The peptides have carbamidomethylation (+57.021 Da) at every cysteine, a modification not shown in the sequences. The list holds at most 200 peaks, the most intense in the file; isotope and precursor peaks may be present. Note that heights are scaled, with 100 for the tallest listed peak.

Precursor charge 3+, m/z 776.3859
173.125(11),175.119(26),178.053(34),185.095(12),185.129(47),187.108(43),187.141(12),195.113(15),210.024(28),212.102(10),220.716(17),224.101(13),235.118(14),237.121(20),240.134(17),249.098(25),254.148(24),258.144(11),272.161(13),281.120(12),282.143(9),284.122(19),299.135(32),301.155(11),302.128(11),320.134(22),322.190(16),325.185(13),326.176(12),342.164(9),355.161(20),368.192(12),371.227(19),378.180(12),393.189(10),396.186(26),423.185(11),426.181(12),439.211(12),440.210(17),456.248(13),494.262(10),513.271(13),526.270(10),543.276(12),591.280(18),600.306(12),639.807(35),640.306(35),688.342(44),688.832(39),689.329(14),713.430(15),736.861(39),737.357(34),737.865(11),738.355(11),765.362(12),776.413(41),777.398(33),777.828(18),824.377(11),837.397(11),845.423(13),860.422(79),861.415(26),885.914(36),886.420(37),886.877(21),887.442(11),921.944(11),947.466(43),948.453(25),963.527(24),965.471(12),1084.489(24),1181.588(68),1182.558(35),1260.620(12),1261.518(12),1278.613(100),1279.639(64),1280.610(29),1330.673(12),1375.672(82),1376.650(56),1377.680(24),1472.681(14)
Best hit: LADVSAPSGGPPPPHSPYSGPPSR
Posterior probability: 99%
Calculated monoisotopic mass: 2326.1342 Da; Mass error: +0.7 ppm; Bonds covered: 15 of 23; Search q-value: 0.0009; Residues the ladder does not order: L1-A2, D3-A6, S8-G9, P17-Y18, P21-S23
Ion assignments: y1 at 175.119 | y4 at 456.248 | y5 at 513.271 | y6 at 600.306 | y8 at 860.422 | y9 at 947.466 | y10 at 1084.489 | y11 at 1181.588 | y11++ at 591.280 | y12 at 1278.613 | y12++ at 639.807 | y13 at 1375.672 | y13++ at 688.342 | y14++ at 736.861 | y15++ at 765.362 | y17++ at 837.397 | y18++ at 885.914 | b2 at 185.129 | y12-H2O at 1260.620 | b3-H2O at 282.143 | a3 at 272.161 | internal-GGP at 212.102 | internal-VSA-H2O at 240.134 | internal-VSA at 258.144 | internal-PSGG at 299.135 | internal-PSGGP at 396.186 | y12++ 13C at 640.306 | y14++ 13C at 737.357 | y14++ 13C2 at 737.865 | y18++ 13C at 886.420

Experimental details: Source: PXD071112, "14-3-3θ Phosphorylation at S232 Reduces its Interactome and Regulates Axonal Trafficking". The specimen is from Mus musculus. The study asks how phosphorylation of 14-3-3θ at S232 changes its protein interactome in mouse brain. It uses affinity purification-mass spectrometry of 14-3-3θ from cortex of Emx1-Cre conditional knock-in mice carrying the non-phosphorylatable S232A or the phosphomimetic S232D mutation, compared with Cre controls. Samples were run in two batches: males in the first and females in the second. Peptides were generated by digestion with trypsin. Fragment spectra were generated by HCD and measured on LTQ Orbitrap Velos.